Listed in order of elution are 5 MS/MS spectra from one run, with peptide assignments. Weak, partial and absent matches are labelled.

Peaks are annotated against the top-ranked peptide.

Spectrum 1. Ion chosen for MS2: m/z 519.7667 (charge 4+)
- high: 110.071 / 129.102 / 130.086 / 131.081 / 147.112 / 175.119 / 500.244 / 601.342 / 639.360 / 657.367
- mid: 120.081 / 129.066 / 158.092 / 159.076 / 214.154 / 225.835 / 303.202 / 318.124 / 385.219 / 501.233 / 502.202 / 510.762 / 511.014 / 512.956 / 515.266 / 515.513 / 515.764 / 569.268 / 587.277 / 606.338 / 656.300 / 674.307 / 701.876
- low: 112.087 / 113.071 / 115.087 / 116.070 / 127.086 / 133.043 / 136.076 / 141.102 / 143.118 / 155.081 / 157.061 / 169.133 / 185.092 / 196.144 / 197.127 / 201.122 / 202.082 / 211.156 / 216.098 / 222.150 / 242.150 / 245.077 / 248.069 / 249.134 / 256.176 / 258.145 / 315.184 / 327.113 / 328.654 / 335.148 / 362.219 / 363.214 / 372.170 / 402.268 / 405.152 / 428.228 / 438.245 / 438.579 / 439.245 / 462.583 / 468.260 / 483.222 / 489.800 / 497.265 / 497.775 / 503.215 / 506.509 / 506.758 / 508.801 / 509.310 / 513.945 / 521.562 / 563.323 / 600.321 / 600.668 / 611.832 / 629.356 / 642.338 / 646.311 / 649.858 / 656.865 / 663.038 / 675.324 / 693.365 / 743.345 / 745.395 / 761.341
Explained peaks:
- 147.112: y(1) +K
- 303.202: y(3) +GV
- 402.268: y(4) +V
- 508.801: y(9)²⁺
- 601.342: y(11)²⁺ +GQ
- 439.245: y(12)³⁺ +N
- 701.876: y(13)²⁺ +S
- 468.260: y(13)³⁺
- 745.395: y(14)²⁺ +S
- 497.265: y(14)³⁺
- 256.176: b(2) +RV
- 385.219: b(3) +E
- 500.244: b(4) +D
- 587.277: b(5) +S
- 674.307: b(6) +S
- 761.341: b(7) +S
- 129.102: y(1)-H2O
- 130.086: y(1)-NH3
- 693.365: y(13)-NH3²⁺
- 120.081: b(2)-NH3²⁺
- 483.222: b(4)-NH3
- 569.268: b(5)-H2O
- 656.300: b(6)-H2O
- 328.654: b(6)-H2O²⁺
- 372.170: b(7)-H2O²⁺
- 646.311: a(6)
- 515.266: p-H2O⁴⁺
- 515.513: p-NH3⁴⁺
- 110.071: imm(H)
- 112.087: imm(R-NH3)
- 515.764: p-NH3⁴⁺+i
Sequence: RVEDSSSNGQAH[Carbamidomethyl]IHVVGVK (confidence 0.35); or RVEDSSSNGQAHIH[Carbamidomethyl]VVGVK (confidence 0.35)

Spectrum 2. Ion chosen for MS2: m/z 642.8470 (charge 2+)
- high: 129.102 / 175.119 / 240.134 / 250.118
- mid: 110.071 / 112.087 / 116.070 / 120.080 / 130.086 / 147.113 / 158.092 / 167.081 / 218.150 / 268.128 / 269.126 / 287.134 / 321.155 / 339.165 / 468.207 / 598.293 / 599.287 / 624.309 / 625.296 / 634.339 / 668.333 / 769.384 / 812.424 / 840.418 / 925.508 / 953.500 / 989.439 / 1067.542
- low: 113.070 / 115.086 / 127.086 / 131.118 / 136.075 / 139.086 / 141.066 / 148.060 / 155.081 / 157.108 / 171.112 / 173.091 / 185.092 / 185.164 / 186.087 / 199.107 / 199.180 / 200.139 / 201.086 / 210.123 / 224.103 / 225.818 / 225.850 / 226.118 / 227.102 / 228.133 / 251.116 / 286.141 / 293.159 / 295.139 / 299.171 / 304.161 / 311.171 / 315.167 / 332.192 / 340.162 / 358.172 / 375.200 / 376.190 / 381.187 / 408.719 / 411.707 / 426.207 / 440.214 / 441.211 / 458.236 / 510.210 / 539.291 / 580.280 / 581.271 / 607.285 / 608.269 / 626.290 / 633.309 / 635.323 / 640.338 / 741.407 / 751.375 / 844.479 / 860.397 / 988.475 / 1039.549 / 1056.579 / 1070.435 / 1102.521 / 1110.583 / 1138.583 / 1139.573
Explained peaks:
- 147.113: y(1) +K
- 218.150: y(2) +A
- 332.192: y(3) +N
- 426.207: b(4)
- 539.291: b(5) +L
- 668.333: b(6) +E
- 769.384: b(7) +T
- 840.418: b(8) +A
- 953.500: b(9) +L
- 1067.542: b(10) +N
- 1138.583: b(11) +A
- 129.102: y(1)-H2O
- 130.086: y(1)-NH3
- 200.139: y(2)-H2O
- 315.167: y(3)-NH3
- 1110.583: y(11)-H2O
- 751.375: b(7)-H2O
- 376.190: b(7)-H2O²⁺
- 411.707: b(8)-H2O²⁺
- 640.338: a(6)
- 812.424: a(8)
- 925.508: a(9)
- 1039.549: a(10)
- 634.339: p-NH3²⁺
- 112.087: imm(R-NH3)
Sequence: RD[Dehydrated]TALETALNAK (confidence 0.45); or RDT[Dehydrated]ALETALNAK (confidence 0.40)

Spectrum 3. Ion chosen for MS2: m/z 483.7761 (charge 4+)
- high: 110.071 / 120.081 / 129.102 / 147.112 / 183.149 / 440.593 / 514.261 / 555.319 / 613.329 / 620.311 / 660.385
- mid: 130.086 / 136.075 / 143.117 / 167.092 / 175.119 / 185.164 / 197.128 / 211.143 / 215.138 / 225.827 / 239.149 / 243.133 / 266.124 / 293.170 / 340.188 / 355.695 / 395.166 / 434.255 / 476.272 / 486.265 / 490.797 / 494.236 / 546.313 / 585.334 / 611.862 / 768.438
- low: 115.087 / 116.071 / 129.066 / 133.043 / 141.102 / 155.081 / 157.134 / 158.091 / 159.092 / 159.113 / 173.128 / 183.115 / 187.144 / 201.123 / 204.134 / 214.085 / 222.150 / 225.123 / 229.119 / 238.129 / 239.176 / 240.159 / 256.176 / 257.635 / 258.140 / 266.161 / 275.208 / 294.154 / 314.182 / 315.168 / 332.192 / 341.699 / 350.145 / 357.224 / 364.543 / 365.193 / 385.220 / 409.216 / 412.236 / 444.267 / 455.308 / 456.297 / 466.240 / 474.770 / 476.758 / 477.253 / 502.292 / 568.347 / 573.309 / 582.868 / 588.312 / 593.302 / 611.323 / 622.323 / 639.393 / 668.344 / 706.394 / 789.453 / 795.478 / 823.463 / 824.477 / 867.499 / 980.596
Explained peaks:
- 147.112: y(1) +K
- 275.208: y(2) +K
- 639.393: y(5) +AH[Carbamidomethyl]V
- 768.438: y(6) +E
- 867.499: y(7) +V
- 434.255: y(7)²⁺
- 980.596: y(8) +L
- 490.797: y(8)²⁺
- 555.319: y(9)²⁺ +E
- 611.862: y(10)²⁺ +L
- 660.385: y(11)²⁺ +P
- 440.593: y(11)³⁺
- 256.176: b(2) +VR
- 385.220: b(3) +E
- 514.261: b(4) +E
- 257.635: b(4)²⁺
- 613.329: b(5) +V
- 355.695: b(6)²⁺ +P
- 823.463: b(7) +L
- 412.236: b(7)²⁺
- 476.758: b(8)²⁺ +E
- 129.102: y(1)-H2O
- 130.086: y(1)-NH3
- 546.313: y(9)-H2O²⁺
- 239.149: b(2)-NH3
- 120.081: b(2)-NH3²⁺
- 357.224: a(3)
- 486.265: a(4)
- 585.334: a(5)
- 183.149: internal PL-CO
- 197.128: internal VP
- 201.123: internal EV-CO
- 211.143: internal PL
- 215.138: internal LE-CO
- 225.123: internal LE-H2O
- 229.119: internal EV
- 238.129: internal AH[Carbamidomethyl]-CO
- 243.133: internal LE
- 266.124: internal AH[Carbamidomethyl]
- 266.161: internal H[Carbamidomethyl]V-CO
- 294.154: internal H[Carbamidomethyl]V
- 340.188: internal PLE
- 365.193: internal AH[Carbamidomethyl]V
- 395.166: internal EAH[Carbamidomethyl]
- 494.236: internal VEAH[Carbamidomethyl]
- 110.071: imm(H)
Sequence: VREEVPLELVEAH[Carbamidomethyl]VKK (confidence 0.65); or VREEVPLELVEAHVK[Carbamidomethyl]K (confidence 0.10)

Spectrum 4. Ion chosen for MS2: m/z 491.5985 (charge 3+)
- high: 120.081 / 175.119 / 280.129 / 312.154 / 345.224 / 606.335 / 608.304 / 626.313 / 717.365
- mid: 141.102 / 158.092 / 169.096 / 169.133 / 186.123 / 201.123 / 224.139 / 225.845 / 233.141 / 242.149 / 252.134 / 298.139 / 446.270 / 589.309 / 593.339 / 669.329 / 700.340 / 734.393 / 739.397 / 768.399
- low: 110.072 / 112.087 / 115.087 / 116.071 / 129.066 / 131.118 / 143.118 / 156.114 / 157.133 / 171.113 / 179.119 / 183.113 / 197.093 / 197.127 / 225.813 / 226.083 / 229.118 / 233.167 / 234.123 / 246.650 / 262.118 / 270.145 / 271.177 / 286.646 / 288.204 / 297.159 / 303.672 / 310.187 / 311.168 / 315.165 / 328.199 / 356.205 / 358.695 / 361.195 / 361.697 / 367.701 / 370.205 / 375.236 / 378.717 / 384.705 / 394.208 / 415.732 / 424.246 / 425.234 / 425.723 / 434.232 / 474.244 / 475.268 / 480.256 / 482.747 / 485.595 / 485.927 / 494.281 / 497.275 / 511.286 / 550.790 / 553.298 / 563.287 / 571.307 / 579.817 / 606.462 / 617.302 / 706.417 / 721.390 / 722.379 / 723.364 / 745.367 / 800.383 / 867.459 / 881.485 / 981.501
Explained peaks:
- 175.119: y(1) +R
- 288.204: y(2) +L
- 345.224: y(3) +G
- 246.650: y(4)²⁺ +F
- 606.335: y(5) +N
- 303.672: y(5)²⁺
- 734.393: y(6) +Q
- 367.701: y(6)²⁺
- 424.246: y(7)²⁺ +L
- 579.817: y(10)²⁺ +PVD
- 315.165: b(2) +EK[Carbamidomethyl]
- 511.286: b(4) +PV
- 626.313: b(5) +D
- 739.397: b(6) +L
- 370.205: b(6)²⁺
- 867.459: b(7) +Q
- 434.232: b(7)²⁺
- 981.501: b(8) +N
- 158.092: y(1)-NH3
- 271.177: y(2)-NH3
- 328.199: y(3)-NH3
- 475.268: y(4)-NH3
- 589.309: y(5)-NH3
- 717.365: y(6)-NH3
- 415.732: y(7)-NH3²⁺
- 571.307: y(10)-NH3²⁺
- 297.159: b(2)-H2O
- 298.139: b(2)-NH3
- 394.208: b(3)-H2O
- 608.304: b(5)-H2O
- 721.390: b(6)-H2O
- 722.379: b(6)-NH3
- 361.195: b(6)-H2O²⁺
- 425.723: b(7)-NH3²⁺
- 485.595: p-H2O³⁺
- 485.927: p-NH3³⁺
- 143.118: internal GL-CO
- 169.133: internal PV-CO
- 171.113: internal GL
- 197.127: internal PV
- 201.123: internal DL-CO
- 229.118: internal DL
- 234.123: internal NF-CO
- 242.149: internal LQ
- 262.118: internal NF
- 312.154: internal PVD
- 553.298: internal PVDLQ
- 112.087: imm(R-NH3)
- 120.081: imm(F)
Sequence: EK[Carbamidomethyl]PVDLQNFGLR (confidence 0.35); or [Carbamidomethyl]-EKPVDLQNFGLR (confidence 0.30); or E[Carbamidomethyl]KPVDLQNFGLR (confidence 0.05)

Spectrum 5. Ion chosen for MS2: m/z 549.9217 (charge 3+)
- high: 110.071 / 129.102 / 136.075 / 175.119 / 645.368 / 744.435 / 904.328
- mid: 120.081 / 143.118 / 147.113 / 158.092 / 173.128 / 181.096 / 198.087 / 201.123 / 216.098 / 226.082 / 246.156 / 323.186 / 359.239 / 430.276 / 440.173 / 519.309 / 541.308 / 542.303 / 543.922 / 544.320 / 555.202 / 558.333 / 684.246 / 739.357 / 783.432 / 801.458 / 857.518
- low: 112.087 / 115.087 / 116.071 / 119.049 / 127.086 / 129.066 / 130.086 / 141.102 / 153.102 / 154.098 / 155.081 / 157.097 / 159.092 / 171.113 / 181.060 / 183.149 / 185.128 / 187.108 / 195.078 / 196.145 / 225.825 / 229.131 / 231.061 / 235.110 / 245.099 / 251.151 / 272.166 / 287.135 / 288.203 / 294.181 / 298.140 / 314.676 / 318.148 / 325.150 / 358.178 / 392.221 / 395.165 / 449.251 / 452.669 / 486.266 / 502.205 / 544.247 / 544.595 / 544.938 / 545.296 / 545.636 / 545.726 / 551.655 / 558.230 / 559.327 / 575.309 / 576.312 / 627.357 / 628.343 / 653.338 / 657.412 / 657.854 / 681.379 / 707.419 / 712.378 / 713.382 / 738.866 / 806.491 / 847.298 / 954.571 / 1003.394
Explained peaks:
- 175.119: y(1) +R
- 246.156: y(2) +A
- 359.239: y(3) +L
- 430.276: y(4) +A
- 558.333: y(5) +Q
- 645.368: y(6) +S
- 323.186: y(6)²⁺
- 744.435: y(7) +V
- 801.458: y(8) +G
- 226.082: b(2) +QD[Dehydrated]
- 325.150: b(3) +V
- 440.173: b(4) +D
- 555.202: b(5) +D
- 684.246: b(6) +E
- 904.328: b(8) +YG
- 1003.394: b(9) +V
- 158.092: y(1)-NH3
- 229.131: y(2)-NH3
- 541.308: y(5)-NH3
- 627.357: y(6)-H2O
- 628.343: y(6)-NH3
- 314.676: y(6)-NH3²⁺
- 392.221: y(8)-H2O²⁺
- 198.087: a(2)
- 543.922: p-H2O³⁺
- 544.247: p-NH3³⁺
- 129.102: internal GV-CO
- 157.097: internal GV
- 185.128: internal AL
- 187.108: internal VS
- 216.098: internal SQ
- 231.061: internal DD
- 287.135: internal SQA
- 112.087: imm(R-NH3)
- 136.075: imm(Y)
Sequence: QD[Dehydrated]VDDEYGVSQALAR (confidence 0.30); or QDVD[Dehydrated]DEYGVSQALAR (confidence 0.20); or QDVDD[Dehydrated]EYGVSQALAR (confidence 0.20); or QDVDDE[Dehydrated]YGVSQALAR (confidence 0.10)

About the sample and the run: The sample is from Homo sapiens. PBAF (expressed in Expi293F cells) mixed 1:1 with acetylated nucleosome plus ADP-BeF3, cross-linked with DSS, acetone precipitated, reduced, alkylated, trypsin digested, C18 desalted; EASY-nLC, Q Exactive DDA, pLink2 analysis. Proteolysis: trypsin. The mass spectrometer used was Q Exactive, with HCD as the fragmentation method.